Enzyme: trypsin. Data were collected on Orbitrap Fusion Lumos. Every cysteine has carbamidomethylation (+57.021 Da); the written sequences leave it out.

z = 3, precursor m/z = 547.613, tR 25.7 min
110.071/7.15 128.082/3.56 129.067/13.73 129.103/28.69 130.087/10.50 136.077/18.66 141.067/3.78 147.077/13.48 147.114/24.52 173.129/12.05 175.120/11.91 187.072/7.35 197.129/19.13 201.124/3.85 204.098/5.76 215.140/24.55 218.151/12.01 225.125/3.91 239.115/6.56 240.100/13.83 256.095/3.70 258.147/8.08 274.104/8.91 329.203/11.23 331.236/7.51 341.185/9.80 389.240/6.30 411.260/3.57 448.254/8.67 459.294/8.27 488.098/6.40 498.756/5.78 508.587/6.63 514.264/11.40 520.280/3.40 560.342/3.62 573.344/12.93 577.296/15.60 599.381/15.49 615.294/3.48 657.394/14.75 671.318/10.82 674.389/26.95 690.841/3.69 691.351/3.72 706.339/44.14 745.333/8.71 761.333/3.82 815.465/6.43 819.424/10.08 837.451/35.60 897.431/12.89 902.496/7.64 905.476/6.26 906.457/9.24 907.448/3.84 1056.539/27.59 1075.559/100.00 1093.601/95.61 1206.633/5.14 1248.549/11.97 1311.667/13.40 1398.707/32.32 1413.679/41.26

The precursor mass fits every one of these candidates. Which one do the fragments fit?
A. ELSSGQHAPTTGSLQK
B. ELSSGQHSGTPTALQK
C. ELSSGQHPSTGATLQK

The answer is ELSSGQHSGTPTALQK, option B. b and y ions that find a matching peak: 5 for A, 10 for B and 6 for C.

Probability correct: 99%
Peaks accounted for:
- imm. H, 110.071
- y1-H2O+, 129.103
- y1-NH3+, 130.087
- y1+, 147.114
- a2+, 215.140
- b2-H2O+, 225.125
- y2-NH3+, 258.147
- y6++, 329.203
- y4+, 459.294
- y10++, 520.280
- y5+, 560.342
- y6+, 657.394
- y14-H2O++, 690.841
- y8+, 815.465
- y9+, 902.496
- y12-H2O+, 1206.633
- y13+, 1311.667
- y14+, 1398.707